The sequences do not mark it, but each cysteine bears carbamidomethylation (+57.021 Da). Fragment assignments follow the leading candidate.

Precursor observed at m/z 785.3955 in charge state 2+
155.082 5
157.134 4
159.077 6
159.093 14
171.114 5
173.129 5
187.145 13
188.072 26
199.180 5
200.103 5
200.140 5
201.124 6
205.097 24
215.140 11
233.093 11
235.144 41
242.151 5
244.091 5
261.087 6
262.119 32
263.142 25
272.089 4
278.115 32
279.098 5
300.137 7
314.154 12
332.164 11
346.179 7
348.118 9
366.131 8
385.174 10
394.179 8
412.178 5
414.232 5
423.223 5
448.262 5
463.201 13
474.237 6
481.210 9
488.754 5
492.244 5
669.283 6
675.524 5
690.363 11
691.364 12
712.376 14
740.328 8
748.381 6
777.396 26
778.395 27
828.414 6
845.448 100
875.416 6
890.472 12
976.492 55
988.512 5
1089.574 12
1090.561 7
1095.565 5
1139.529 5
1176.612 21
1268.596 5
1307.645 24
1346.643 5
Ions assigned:
mz,ion
691.364,y(7)
748.381,y(8)
845.448,y(9)
423.223,y(9)++
976.492,y(10)
488.754,y(10)++
1089.574,y(11)
1176.612,y(12)
1307.645,y(13)
263.142,b(2)
394.179,b(3)
481.210,b(4)
474.237,y(5)-NH3
828.414,y(9)-NH3
463.201,b(4)-H2O
235.144,a(2)
155.082,PG internal
159.077,GT internal
173.129,SI-CO internal
201.124,SI internal
314.154,MSI-H2O internal
332.164,MSI internal
Peptide call: YVMSIMPGTVSATGR, confident, 99%
Mods: none; Elemental formula: C67H112N18O21S2; Theoretical neutral mass: 1568.7691 Da; Intensity explained: 48%; Backbone bonds with an ion: 7 of 14; Order not fixed by the main ion series: Y1-V2, T9-R15

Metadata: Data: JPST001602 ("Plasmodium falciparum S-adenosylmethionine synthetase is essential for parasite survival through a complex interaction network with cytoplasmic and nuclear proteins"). Sample details: organism: Plasmodium falciparum; strain: NF54; extract: streptavidin pull-down of biotinylated proteins; method: nanoLC-MS/MS Orbitrap Exploris 480 DDA positive mode. Protease: trypsin. Fragmented using HCD.